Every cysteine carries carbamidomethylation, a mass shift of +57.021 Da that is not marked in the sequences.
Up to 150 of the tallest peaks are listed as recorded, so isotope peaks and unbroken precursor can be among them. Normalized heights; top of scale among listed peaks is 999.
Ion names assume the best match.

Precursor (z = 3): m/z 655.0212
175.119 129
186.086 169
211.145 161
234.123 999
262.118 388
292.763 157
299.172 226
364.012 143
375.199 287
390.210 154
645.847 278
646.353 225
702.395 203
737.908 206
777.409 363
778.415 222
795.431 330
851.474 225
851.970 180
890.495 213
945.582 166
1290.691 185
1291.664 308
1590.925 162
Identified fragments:
mz,ion
175.12,y1
186.09,int NA
234.12,a2
262.12,b2
299.17,int LNA
375.20,b3
390.21,y3
645.85,y11++
646.35,y11++ isotope
702.40,y12++
737.91,y13++
777.41,y6
778.42,y6 isotope
851.47,y15++
851.97,y15++ isotope
890.50,y7
1290.69,y11
Putative peptide: NFLNAIATDIIHLHSQR (0.99)
Calculated monoisotopic mass: 1962.0435 Da
Error: -0.9 ppm
Intensity explained: 77%
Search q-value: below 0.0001
Source protein: ATP-binding cassette sub-family F member 3 (ABCF3, Q9NUQ8)
Location: 385-401
Protein's organism: Homo sapiens
Neutral mass: 1962.042 Da
Stretches of unproven order: N1-F2, A7-I10, H12-H14, S15-Q16

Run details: In terms of species, the sample is from Homo sapiens. Proteins were cut into peptides with trypsin. These spectra were measured on Orbitrap Fusion Lumos.